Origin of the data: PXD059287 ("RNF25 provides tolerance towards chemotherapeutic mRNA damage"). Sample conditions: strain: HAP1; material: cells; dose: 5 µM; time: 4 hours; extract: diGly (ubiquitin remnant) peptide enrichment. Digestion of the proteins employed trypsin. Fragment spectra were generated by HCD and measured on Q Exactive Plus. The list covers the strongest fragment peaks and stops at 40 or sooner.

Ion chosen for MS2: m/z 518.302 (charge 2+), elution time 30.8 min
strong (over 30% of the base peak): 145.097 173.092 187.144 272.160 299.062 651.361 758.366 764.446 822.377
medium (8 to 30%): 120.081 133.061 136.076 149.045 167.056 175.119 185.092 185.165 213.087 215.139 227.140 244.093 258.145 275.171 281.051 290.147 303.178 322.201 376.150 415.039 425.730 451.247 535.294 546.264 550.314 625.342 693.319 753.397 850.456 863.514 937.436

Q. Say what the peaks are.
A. 322.201 = y3, 451.247 = y4, 550.314 = y5, 651.361 = y6, 764.446 = y7, 863.514 = y8, 173.092 = b2, 272.160 = b3, 145.097 = a2, 187.144 = int(IT-28), 215.139 = int(IT), 244.093 = int(EN)

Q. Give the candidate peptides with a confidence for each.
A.
#1 TAVITVENGK(+4.03)	99%

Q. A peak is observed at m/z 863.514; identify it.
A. It is y8 at m/z 863.514: the last 8 residues (VITVENGK), charge 1+.

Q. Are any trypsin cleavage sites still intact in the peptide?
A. None were missed.

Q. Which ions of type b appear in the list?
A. b2 and b3.

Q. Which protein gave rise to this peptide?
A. Kynurenine/alpha-aminoadipate aminotransferase, mitochondrial (AADAT, Q8N5Z0), residues 50 to 59.